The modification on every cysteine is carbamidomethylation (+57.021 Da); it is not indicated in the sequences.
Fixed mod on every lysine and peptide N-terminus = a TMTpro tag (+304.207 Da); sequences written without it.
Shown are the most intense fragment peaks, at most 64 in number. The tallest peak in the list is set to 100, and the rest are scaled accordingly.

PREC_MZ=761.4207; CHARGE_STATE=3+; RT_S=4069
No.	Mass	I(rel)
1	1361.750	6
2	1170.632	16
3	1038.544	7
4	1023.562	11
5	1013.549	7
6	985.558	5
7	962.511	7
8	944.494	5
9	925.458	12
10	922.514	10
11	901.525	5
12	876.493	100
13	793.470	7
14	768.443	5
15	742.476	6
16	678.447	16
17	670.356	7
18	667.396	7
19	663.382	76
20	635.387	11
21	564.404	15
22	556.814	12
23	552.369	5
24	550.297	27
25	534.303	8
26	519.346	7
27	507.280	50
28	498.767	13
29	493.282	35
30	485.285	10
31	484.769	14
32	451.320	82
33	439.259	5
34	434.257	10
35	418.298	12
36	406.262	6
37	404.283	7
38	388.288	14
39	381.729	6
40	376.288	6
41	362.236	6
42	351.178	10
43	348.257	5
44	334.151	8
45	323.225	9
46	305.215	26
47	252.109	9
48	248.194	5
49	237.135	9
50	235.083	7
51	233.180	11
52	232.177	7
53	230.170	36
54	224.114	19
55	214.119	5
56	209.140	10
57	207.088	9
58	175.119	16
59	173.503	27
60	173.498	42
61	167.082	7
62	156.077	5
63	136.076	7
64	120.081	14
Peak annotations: y1 +K = 451.320; y2 +L = 564.404; y3 +N = 678.447; y4 +D = 793.470; y5 +E = 922.514; y6 +T = 1023.562; y7 +F = 1170.632; b1 +G = 362.236; b2 +M = 493.282; b3 +G = 550.297; b4 +L = 663.382; b6 +VN = 876.493; b7 +H = 1013.549; b7++ = 507.280; b8++ +V = 556.814; b7-NH3++ = 498.767; a4 = 635.387; a7 = 985.558; int HV-CO = 209.140; int VN = 214.119; int NH-CO = 224.114; int HV = 237.135; int NH = 252.109; int VNH = 351.178; imm(F) = 120.081; intact tag = 305.215
Rank 1: GMGLVNHVFTEDNLK
Certainty: 99%
Modified residues: only the fixed ones
Elemental formula: C89[13C]14H166N22[15N]4O29S
Monoisotopic mass: 2281.2386 Da
Mass error: +0.7 ppm
Explained intensity: 61%
Backbone bonds with an ion: 13 of 14
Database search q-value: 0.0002
From protein: Amidophosphoribosyltransferase (Ppat, P35433)
Protein positions: 66-80
Precursor neutral mass: 2281.240 Da
Order not fixed by the main ion series: V5-N6

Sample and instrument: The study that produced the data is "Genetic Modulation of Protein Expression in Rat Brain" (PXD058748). Organism of origin: Rattus norvegicus. Recorded for this sample: material: whole brain. The digesting enzyme was trypsin. Mass spectrometer: Orbitrap Fusion. Fragmentation method: HCD.